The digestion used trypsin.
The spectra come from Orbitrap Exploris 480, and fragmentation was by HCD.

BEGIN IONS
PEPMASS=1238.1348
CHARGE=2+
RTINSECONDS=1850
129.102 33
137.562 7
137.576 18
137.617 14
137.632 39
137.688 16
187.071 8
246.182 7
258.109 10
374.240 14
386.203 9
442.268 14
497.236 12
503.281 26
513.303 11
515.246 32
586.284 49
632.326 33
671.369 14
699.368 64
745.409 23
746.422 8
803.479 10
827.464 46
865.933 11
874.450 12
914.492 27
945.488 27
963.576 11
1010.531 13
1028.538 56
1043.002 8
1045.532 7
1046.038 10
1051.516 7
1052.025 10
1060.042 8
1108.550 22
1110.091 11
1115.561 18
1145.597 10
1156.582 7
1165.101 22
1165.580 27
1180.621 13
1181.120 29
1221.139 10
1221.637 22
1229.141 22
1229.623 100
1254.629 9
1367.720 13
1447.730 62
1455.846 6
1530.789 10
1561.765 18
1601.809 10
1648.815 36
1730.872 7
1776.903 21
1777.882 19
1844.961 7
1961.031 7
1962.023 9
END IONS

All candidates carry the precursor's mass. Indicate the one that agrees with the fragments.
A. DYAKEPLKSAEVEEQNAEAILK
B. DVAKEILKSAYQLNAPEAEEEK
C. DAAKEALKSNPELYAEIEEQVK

C fits best. Totals of matched b and y ions: 5 for A, 2 for B and 33 for C.

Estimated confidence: 99%
Labelled peaks:
1229.623: prec-NH3^2+
699.368: b7
1447.730: y12
1028.538: b10
586.284: b6
827.464: b8
1648.815: y14
129.102: y1-H2O
632.326: y5
515.246: b5
1181.120: y21^2+ M+1
914.492: b9
945.488: y8
503.281: y4
745.409: y6
1221.637: y10
1229.141: prec-H2O^2+
1108.550: y9
1776.903: y15
1115.561: b20^2+
1561.765: y13
374.240: y3
671.369: a7
442.268: int. KEAL
1367.720: b13
1010.531: b10-H2O
1180.621: y21^2+
874.450: y7
497.236: b5-H2O
865.933: b16^2+
1052.025: b19^2+ M+1
258.109: b3
1046.038: y18^2+ M+1
1530.789: b14
1601.809: b15
1254.629: b12
1962.023: y17 M+1
386.203: b4
187.071: b2
1043.002: b19-NH3^2+
246.182: y2
1156.582: b21-NH3^2+
1730.872: b16
1045.532: y18^2+
1961.031: y17
1051.516: b19^2+